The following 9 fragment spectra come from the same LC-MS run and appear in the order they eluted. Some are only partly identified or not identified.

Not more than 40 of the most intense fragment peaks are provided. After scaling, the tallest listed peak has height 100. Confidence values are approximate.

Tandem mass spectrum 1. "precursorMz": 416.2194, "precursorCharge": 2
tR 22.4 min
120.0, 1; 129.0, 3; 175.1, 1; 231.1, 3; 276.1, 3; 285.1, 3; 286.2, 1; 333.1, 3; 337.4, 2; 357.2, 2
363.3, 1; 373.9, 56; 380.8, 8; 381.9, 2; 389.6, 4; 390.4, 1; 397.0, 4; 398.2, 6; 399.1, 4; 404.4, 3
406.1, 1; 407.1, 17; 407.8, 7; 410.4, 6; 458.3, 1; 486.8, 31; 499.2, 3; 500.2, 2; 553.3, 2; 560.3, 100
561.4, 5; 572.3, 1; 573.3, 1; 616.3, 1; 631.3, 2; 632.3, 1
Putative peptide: (ac)-ATAAAAGTR
Confidence: strong
Modified residues: acetylation on the N-terminus | Backbone bonds with an ion: 3 of 8
Annotation: 175.1 = y1, 276.1 = y2, 333.1 = y3, 407.1 = precursor-H2O^2+, 499.2 = b6

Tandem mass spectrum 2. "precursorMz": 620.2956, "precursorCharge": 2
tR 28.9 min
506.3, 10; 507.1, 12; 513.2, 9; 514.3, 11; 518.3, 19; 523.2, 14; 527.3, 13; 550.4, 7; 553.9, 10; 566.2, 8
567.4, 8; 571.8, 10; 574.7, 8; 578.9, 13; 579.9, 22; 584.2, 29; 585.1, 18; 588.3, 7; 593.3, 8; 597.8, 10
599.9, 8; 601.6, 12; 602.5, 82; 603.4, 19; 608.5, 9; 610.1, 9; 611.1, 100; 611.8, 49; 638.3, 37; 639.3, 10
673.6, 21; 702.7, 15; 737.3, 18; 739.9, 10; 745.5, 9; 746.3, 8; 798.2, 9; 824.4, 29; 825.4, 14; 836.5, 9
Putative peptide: ADTQSVDFQTK
Confidence: very strong
Modified residues: none | Backbone bonds with an ion: 4 of 10
Annotation: 523.2 = y4, 584.2 = b6-H2O, 602.5 = b6, 603.4 = b6 iso1, 611.1 = precursor-H2O^2+, 638.3 = y5, 639.3 = y5 iso1, 737.3 = y6, 824.4 = y7, 825.4 = y7 iso1

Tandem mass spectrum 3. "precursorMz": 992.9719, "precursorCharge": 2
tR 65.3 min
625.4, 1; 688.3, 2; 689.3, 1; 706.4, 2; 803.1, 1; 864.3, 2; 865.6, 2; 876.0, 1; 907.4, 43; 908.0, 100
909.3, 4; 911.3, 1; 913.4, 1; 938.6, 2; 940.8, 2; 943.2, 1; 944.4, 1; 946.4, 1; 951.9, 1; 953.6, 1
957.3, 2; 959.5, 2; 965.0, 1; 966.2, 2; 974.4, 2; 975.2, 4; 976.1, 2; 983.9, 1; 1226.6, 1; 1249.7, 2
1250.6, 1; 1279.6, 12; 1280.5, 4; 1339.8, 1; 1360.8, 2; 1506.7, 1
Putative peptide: SYEVNLPEDASEYEVIK
Confidence: strong
Modified residues: none | Backbone bonds with an ion: 1 of 16
Annotation: 706.4 = b6, 1279.6 = y11, 1280.5 = y11 iso1

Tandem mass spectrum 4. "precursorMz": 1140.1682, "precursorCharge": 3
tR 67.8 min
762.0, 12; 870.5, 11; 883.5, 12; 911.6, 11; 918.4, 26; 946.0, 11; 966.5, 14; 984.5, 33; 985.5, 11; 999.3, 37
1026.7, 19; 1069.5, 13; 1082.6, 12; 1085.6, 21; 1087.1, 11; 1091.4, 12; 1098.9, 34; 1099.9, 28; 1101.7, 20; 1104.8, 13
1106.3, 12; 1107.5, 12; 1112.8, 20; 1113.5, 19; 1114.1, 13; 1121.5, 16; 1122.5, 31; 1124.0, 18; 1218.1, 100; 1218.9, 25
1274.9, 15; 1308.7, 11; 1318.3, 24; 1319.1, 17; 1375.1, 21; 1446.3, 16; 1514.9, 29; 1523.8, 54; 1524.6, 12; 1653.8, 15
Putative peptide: APDLSSVISNPEASTAIQEDDEDC(cam)DETGVEPK
Confidence: weak
Annotation: 762.0 = b16-H2O^2+, 870.5 = b9, 883.5 = y15^2+, 966.5 = b10-H2O or y17-H2O^2+, 984.5 = b10, 985.5 = b10 iso1, 1069.5 = y19^2+, 1104.8 = y20^2+, 1218.1 = y22^2+, 1274.9 = y23^2+, 1375.1 = y25^2+, 1514.9 = b29-H2O^2+, 1523.8 = b29^2+, 1653.8 = b17

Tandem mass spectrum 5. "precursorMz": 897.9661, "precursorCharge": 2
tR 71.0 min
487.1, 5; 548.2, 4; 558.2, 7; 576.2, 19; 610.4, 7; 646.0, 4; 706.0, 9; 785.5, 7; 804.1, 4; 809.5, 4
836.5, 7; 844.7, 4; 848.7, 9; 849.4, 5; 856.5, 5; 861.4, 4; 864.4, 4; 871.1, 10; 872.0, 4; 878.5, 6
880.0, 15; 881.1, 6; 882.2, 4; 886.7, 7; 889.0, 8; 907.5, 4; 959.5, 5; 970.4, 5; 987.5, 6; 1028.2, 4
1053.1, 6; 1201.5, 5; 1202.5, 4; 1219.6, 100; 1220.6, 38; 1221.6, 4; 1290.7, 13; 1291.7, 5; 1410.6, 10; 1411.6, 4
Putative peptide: EFDLAPNTASYNLVLK
Confidence: strong
Modified residues: none | Backbone bonds with an ion: 4 of 15
Annotation: 487.1 = b4-H2O, 548.2 = a5, 558.2 = b5-H2O, 576.2 = b5, 610.4 = y11^2+, 646.0 = y12^2+, 836.5 = y7, 889.0 = precursor-H2O^2+, 907.5 = y8, 959.5 = b9, 1219.6 = y11, 1220.6 = y11 iso1, 1290.7 = y12, 1291.7 = y12 iso1

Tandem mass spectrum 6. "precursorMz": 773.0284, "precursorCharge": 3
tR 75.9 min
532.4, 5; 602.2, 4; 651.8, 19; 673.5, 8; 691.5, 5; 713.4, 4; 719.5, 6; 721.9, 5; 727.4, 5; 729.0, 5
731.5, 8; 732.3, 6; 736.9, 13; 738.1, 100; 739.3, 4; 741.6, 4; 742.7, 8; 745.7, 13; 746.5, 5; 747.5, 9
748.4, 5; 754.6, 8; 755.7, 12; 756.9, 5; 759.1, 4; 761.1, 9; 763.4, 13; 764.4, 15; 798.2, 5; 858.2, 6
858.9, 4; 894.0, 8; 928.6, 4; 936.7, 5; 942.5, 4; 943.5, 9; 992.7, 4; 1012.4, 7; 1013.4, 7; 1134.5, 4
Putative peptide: QVWEFDAAADDPDALAAVDAAR
Confidence: weak
Annotation: 602.2 = y6, 894.0 = b17^2+, 943.5 = b18^2+ or y19-H2O^2+

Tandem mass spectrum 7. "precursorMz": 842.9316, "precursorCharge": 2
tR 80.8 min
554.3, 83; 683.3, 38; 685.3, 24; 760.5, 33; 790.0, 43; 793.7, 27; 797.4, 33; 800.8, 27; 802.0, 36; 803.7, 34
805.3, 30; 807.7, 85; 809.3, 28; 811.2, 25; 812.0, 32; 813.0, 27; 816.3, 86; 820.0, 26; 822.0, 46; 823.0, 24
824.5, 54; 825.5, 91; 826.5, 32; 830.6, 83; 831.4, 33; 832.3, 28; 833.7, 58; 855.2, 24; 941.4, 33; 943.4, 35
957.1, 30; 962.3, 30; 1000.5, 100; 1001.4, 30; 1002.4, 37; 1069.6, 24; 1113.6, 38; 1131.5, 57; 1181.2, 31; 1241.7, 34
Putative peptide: AGDSIQLGFLEPFYK
Confidence: very strong
Modified residues: none | Backbone bonds with an ion: 7 of 14
Annotation: 554.3 = y4, 683.3 = y5, 685.3 = b7, 807.7 = y14^2+, 833.7 = precursor-H2O^2+, 943.4 = y7, 1000.5 = y8, 1001.4 = y8 iso1, 1113.6 = y9, 1131.5 = b11, 1241.7 = y10

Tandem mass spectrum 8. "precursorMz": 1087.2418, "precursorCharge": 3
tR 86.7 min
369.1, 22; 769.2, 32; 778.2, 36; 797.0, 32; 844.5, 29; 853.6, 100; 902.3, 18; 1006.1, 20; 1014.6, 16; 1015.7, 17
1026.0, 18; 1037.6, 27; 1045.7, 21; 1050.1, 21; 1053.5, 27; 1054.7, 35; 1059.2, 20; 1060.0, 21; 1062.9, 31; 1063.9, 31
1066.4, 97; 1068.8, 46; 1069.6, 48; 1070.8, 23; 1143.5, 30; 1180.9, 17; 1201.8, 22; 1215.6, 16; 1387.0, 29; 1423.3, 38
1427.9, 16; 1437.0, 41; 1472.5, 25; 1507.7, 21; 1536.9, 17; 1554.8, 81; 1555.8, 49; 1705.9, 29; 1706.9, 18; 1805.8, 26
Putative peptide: RIPVINPATEDTIGDIPAATAEDVELAVAAAR
Confidence: strong
Modified residues: none | Backbone bonds with an ion: 9 of 31
Annotation: 778.2 = y16^2+, 797.0 = b15^2+, 844.5 = b16-H2O^2+ or b8-NH3, 853.6 = b16^2+, 902.3 = b17^2+, 1014.6 = y10, 1050.1 = b21-H2O^2+, 1059.2 = b21^2+, 1143.5 = y11, 1180.9 = b23^2+, 1387.0 = b27^2+ or y14, 1427.9 = b28-H2O^2+, 1437.0 = b28^2+, 1472.5 = b29^2+, 1507.7 = b30^2+, 1536.9 = y16-H2O, 1554.8 = y16, 1555.8 = y16 iso1, 1705.9 = b16, 1706.9 = b16 iso1

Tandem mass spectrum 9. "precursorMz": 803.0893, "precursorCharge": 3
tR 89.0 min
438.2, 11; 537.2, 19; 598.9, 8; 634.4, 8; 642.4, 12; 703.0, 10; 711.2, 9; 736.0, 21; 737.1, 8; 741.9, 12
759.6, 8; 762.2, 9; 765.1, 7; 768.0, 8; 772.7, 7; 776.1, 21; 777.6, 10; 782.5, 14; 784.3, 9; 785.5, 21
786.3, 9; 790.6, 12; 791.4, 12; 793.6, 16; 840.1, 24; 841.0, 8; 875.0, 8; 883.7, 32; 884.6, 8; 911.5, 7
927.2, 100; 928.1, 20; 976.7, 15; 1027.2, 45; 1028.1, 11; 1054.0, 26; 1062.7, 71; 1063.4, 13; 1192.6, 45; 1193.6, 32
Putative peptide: (ac)-AAVATVSSAGGILAMLHEPAEELK
Confidence: strong
Modified residues: acetylation on the N-terminus | Backbone bonds with an ion: 10 of 23
Annotation: 438.2 = b5-H2O, 537.2 = b6-H2O, 598.9 = y10^2+, 634.4 = y11^2+, 642.4 = b7, 741.9 = y22^3+, 776.1 = y14^2+, 782.5 = b9-H2O, 840.1 = y16^2+, 883.7 = y17^2+, 927.2 = y18^2+, 976.7 = y19^2+, 1027.2 = y20^2+, 1062.7 = y21^2+

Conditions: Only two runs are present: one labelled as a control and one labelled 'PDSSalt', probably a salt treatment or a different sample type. Enzyme used for proteolysis: trypsin. Fragmented by CID. MS2 resolution: low (0.5 m/z tolerance).